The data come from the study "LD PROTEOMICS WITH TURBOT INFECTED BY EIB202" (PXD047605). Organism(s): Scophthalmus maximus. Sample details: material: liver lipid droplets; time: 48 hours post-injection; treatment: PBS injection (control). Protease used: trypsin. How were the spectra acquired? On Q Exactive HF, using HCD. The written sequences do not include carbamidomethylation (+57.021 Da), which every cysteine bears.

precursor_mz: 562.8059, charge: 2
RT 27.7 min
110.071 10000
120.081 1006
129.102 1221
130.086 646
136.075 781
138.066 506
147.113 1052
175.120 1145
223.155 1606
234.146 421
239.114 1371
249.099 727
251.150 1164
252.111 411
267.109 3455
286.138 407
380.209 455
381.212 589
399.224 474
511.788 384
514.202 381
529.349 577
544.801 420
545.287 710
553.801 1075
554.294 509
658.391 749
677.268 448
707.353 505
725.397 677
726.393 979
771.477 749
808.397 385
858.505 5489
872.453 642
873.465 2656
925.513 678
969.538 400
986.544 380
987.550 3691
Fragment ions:
110.071 immonium H
175.120 y1
239.114 a2
249.099 b2-H2O
267.109 b2
529.349 y5
553.801 p-H2O++
554.294 p-NH3++
658.391 y6
771.477 y7
858.505 y8
969.538 y9-H2O
987.550 y9
Peptide: HESLEAIIGR
Confidence in the match: very high
Alternative assignments: none in contention
Molecular formula: C48H81N15O16
Theoretical neutral mass: 1123.5986 Da
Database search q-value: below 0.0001
Order not fixed by the main ion series: A6-G9